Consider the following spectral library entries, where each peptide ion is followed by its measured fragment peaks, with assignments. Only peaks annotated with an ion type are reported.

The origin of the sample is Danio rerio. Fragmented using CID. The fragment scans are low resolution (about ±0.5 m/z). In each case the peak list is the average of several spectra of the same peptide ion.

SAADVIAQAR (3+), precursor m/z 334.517
223.00 131 b(5) 2+ or y(4) 2+
246.00 115 y(2)
279.00 231 b(6) 2+
314.60 170 b(7) 2+
374.20 276 y(3)
444.20 479 b(5)
445.20 999 y(4)
446.20 192 y(4) isotope
557.40 222 b(6)
628.40 51 b(7)
Confidence: 99%

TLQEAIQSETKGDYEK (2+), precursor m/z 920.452
439.20 536 y(3)
611.40 551 y(5)
656.40 283 b(6)
840.40 623 y(7)
841.40 405 y(7) isotope
969.60 299 y(8)
1038.60 260 y(9)-H2O
1056.60 999 y(9)
1057.60 673 y(9) isotope
1184.60 366 y(10)
1297.80 614 y(11)
1368.80 350 y(12)
1369.80 300 y(12) isotope
1401.80 591 b(13)
1402.80 477 b(13) isotope
Confidence: 99%